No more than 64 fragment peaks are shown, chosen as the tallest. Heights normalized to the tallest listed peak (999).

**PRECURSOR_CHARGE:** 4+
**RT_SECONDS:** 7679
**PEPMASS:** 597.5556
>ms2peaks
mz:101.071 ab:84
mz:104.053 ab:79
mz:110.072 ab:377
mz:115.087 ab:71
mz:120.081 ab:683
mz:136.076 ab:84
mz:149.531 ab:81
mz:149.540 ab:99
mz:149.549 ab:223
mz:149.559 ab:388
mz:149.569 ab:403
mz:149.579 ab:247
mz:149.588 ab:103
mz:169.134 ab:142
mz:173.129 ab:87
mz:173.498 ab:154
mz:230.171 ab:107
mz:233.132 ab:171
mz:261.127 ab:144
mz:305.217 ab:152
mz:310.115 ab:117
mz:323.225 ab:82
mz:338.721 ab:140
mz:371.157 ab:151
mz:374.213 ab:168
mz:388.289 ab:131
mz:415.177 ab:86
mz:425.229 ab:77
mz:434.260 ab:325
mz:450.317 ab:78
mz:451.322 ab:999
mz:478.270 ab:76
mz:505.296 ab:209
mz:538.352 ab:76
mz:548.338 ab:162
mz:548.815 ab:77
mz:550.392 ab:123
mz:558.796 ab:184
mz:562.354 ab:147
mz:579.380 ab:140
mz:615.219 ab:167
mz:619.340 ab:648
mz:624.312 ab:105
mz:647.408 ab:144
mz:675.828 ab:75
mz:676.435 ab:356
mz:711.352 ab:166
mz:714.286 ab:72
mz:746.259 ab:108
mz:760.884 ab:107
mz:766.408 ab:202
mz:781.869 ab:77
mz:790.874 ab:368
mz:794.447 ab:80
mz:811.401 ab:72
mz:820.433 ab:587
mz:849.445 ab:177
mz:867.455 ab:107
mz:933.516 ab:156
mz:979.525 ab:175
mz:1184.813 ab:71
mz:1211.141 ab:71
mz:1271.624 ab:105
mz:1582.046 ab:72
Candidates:
1. [TMTpro]-EANFTVSSMHGDMPQK[TMTpro]	0.99
Molecular formula: C90[13C]14H165N23[15N]4O32S2 | Mass error: +1.1 ppm | Measured neutral mass: 2386.193 Da | Stretches of unproven order: G11-D12
Fragment ions:
* 101.071 = Imm-Q
* 104.053 = Imm-M
* 110.072 = Imm-H
* 120.081 = Imm-F
* 305.217 = intact tag
* 310.115 = int HGD
* 338.721 = y3++
* 434.260 = b1
* 451.322 = y1
* 505.296 = b2
* 558.796 = y7++
* 562.354 = y2-NH3
* 579.380 = y2
* 619.340 = b3
* 624.312 = y8++
* 676.435 = y3
* 711.352 = y10++
* 760.884 = y11++
* 766.408 = b4
* 781.869 = b12-H2O++
* 790.874 = b12++
* 811.401 = y12++
* 849.445 = b5-H2O
* 867.455 = b5
* 979.525 = y6
* 1271.624 = b9

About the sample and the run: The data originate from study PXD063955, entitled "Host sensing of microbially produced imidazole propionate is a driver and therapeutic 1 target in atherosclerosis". The sample material stems from Mus musculus. Digestion of the proteins employed trypsin. Instrument and fragmentation method: Orbitrap Fusion, HCD.